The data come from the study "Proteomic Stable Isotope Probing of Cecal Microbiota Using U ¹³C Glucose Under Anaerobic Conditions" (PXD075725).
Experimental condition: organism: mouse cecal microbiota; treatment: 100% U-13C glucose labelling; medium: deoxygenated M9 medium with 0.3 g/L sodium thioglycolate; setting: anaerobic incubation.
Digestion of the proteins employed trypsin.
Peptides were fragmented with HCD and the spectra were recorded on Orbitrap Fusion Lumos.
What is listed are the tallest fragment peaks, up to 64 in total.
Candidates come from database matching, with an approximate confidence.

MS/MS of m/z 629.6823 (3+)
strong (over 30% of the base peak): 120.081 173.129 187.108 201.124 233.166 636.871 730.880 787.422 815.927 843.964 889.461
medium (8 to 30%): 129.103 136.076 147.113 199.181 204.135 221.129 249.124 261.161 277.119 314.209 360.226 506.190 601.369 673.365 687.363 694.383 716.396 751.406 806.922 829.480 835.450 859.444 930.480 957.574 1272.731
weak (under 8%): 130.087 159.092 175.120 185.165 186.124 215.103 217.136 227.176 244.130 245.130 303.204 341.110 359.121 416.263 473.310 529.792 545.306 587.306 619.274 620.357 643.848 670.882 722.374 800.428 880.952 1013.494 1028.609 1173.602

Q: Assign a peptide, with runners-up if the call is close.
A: TVLLSSIDKAWQEQLR (0.99)

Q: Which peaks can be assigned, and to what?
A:
m/z 159.092: W immonium
m/z 173.129: a2
m/z 175.120: y1
m/z 199.181: internal-LL-CO
m/z 201.124: b2
m/z 227.176: internal-LL
m/z 244.130: internal-DK
m/z 314.209: b3
m/z 416.263: y3
m/z 529.792: y8^2+
m/z 545.306: y4
m/z 587.306: y9^2+
m/z 643.848: y10^2+
m/z 673.365: y5
m/z 687.363: y11^2+
m/z 722.374: y12-NH3^2+
m/z 730.880: y12^2+
m/z 787.422: y13^2+
m/z 800.428: b14^2+
m/z 835.450: y14-NH3^2+
m/z 843.964: y14^2+
m/z 859.444: y6
m/z 930.480: y7
m/z 1028.609: b10
m/z 1173.602: y9

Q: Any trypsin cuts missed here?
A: n = 1; after K9.

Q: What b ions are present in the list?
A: b2, b3, b10 and b14.

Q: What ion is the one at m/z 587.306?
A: m/z 587.306 is due to y9^2+, that is, the last 9 residues (DKAWQEQLR), charge 2+.